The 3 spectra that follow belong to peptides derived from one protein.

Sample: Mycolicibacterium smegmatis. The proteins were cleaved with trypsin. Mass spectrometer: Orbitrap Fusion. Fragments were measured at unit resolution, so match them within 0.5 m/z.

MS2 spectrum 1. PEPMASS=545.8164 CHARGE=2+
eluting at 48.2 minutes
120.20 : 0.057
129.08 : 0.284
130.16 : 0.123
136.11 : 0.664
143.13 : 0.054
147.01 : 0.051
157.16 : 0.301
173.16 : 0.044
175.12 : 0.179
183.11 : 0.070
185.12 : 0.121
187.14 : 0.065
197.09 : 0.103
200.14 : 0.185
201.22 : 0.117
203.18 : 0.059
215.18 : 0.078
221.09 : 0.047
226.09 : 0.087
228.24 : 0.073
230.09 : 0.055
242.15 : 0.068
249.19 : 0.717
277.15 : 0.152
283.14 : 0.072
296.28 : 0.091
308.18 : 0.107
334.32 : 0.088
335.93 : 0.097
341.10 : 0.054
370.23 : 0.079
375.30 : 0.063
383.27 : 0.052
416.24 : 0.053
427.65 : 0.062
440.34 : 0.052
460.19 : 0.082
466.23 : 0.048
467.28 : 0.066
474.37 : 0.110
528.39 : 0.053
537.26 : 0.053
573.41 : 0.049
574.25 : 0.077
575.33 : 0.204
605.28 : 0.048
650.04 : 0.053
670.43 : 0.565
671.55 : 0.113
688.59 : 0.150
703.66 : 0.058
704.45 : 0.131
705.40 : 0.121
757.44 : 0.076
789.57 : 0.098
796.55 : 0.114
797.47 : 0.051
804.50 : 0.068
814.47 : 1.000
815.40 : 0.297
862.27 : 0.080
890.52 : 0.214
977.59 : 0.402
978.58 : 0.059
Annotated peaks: y1 +R = 175.12, y3 +LS = 375.30, y4 +V = 474.37, y5 +V = 573.41, y6 +P = 670.43, y6++ = 335.93, y7 +S = 757.44, y8 +G = 814.47, y9 +Y = 977.59, b2 +IY = 277.15, b3 +G = 334.32, y1-H2O = 157.16, y8-H2O = 796.55, a2 = 249.19, Y immonium = 136.11, y6 13C = 671.55, y8 13C = 815.40, y9 13C = 978.58
Sequence: IYGSPVVLSR (prob. 0.99)

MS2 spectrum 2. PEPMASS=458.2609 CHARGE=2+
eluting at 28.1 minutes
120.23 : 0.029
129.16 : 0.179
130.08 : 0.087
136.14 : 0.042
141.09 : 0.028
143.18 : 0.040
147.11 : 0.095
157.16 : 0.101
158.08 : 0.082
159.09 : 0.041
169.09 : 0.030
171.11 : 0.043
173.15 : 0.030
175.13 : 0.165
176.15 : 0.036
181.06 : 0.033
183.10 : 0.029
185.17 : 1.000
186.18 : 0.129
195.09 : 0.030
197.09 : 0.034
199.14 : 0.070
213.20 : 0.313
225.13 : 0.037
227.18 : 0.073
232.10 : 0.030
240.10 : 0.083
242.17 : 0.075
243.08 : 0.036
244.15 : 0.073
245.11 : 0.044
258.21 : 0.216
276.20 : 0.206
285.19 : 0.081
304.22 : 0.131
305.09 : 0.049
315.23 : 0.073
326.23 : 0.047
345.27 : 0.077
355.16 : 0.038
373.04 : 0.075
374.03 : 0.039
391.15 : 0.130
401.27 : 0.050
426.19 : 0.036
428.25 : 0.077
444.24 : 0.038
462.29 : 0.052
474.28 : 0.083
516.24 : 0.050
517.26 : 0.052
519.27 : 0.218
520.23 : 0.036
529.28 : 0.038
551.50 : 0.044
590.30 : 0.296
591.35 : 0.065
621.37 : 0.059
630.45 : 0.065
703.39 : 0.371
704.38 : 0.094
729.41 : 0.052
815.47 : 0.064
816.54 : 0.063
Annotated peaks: y1 +K = 147.11, y2 +E = 276.20, y3 +D = 391.15, y4 +A = 462.29, y5 +G = 519.27, y6 +A = 590.30, y7 +L = 703.39, b2 +VI = 213.20, b3 +L = 326.23, y1-H2O = 129.16, y2-H2O = 258.21, y4-H2O = 444.24, b2-H2O = 195.09, a2 = 185.17, y5 13C = 520.23, y6 13C = 591.35, y7 13C = 704.38
Sequence: VILAGADEK (prob. 0.99)

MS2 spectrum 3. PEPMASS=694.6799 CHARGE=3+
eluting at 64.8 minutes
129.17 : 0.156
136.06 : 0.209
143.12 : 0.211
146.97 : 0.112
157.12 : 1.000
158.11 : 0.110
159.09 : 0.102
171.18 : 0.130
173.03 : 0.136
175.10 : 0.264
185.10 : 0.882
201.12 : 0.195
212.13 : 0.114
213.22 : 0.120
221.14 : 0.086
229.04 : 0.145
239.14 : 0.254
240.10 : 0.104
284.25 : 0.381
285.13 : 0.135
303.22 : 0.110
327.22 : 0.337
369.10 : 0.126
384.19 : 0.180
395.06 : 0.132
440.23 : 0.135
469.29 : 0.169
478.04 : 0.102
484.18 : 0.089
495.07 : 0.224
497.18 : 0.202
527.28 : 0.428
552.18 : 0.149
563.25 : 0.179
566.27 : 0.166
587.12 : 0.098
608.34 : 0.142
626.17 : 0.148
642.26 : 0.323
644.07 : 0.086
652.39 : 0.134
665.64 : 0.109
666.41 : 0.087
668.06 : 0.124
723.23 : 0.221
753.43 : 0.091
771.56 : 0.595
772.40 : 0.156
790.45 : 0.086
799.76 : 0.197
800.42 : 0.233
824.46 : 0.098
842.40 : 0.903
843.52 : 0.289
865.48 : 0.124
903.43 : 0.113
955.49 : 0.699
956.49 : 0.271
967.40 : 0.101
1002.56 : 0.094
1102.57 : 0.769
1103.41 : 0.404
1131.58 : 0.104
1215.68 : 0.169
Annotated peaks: y1 +R = 175.10, y2 +Q = 303.22, y3 +H = 440.23, y4 +S = 527.28, y5 +D = 642.26, y7 +AE = 842.40, y8 +I = 955.49, y9 +F = 1102.57, y10 +L = 1215.68, y10++ = 608.34, y13++ +PND = 771.56, y14++ +G = 799.76, b2 +AL = 185.10, b3 +V = 284.25, b5 +AE = 484.18, a4 = 327.22, a2 or y1-H2O = 157.12, y7 13C = 843.52, y8 13C = 956.49, y9 13C = 1103.41
Sequence: ALVAEGPNDLFIAEDSHQR (prob. 0.99)

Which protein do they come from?
DNA 3'-5' helicase (MSMEG_1255, A0QRV8).

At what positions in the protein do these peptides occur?
ALVAEGPNDLFIAEDSHQR (505-523), IYGSPVVLSR (524-533), VILAGADEK (676-684).

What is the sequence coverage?
5% coverage, from 38 of 737 residues.